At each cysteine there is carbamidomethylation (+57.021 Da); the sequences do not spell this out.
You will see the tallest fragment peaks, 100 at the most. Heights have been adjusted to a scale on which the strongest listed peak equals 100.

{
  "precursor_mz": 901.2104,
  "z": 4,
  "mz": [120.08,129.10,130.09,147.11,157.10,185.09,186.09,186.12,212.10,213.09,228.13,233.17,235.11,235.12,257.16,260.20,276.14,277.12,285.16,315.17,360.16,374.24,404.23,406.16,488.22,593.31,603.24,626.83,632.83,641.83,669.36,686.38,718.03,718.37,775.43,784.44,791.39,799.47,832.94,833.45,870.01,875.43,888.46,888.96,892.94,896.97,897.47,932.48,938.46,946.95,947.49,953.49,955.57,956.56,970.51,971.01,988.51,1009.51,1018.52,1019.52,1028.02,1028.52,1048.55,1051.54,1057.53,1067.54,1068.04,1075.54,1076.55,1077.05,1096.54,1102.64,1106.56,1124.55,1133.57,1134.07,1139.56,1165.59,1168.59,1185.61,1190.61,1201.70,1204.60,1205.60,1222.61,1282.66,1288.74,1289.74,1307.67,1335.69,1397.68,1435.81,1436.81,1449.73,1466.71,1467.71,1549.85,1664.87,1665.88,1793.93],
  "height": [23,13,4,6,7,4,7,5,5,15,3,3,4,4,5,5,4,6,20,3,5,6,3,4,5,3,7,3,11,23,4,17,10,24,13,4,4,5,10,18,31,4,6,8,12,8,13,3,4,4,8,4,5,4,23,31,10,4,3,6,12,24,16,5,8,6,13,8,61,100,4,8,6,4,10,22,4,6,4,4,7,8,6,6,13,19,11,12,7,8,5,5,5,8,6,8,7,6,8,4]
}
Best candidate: VGQFEEGKLSFLNPDFQ[Deamidated]DNFSVFRLPNTNLK (tentative) or VGQFEEGKLSFLNPDFQDNFSVFRLPNTNLK via the M+1 peak (doubtful) or VGQFEEGKLSFLNPDFQDN[Deamidated]FSVFRLPNTNLK (doubtful) or VGQFEEGKLSFLN[Deamidated]PDFQDNFSVFRLPNTNLK (doubtful)
Fragment matches, taking the likeliest candidate: y1 at 147.11, y2 at 260.20, y3 at 374.24, y6 at 686.38, y7 at 799.47, y8 at 955.57, y9 at 1102.64, y10 at 1201.70, y11 at 1288.74, y12 at 1435.81, y13 at 1549.85, y13++ at 775.43, y14 at 1664.87, y14++ at 832.94, y15 at 1793.93, y15++ at 897.47, y16++ at 971.01, y17++ at 1028.52, y18++ at 1077.05, y18+++ at 718.37, y19++ at 1134.07, y20++ at 1190.61, y22++ at 1307.67, y27+++ at 1057.53, y28+++ at 1106.56, b2 at 157.10, b3 at 285.16, b8 at 875.43, b9 at 988.51, b10 at 1075.54, b11 at 1222.61, b12 at 1335.69, b13 at 1449.73, y1-NH3 at 130.09, y6-NH3 at 669.36, y15-H2O++ at 888.46, y15-NH3++ at 888.96, y17-H2O++ at 1019.52, y18-H2O++ at 1068.04, b9-H2O at 970.51, b11-H2O at 1204.60, b11-NH3 at 1205.60, a2 at 129.10, a3 at 257.16, int PD-CO at 185.09, int GQ at 186.09, int GK at 186.12, int NP at 212.10, int PD at 213.09, int LN at 228.13, int SF at 235.11, int QF at 276.14, int FE at 277.12, int EGK at 315.17, int PDF at 360.16, int FEE at 406.16, imm. F at 120.08, y14++ M+1 at 833.45, y8 M+1 at 956.56, y11 M+1 at 1289.74, y12 M+1 at 1436.81, y14 M+1 at 1665.88

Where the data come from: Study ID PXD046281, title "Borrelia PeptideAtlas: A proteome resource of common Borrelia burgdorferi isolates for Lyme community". Sample from Borreliella burgdorferi. Recorded for this sample: run type: fraction series; strain: B31-5A4; extract: total proteome, high pH reversed-phase fractionation; fraction: fraction 12.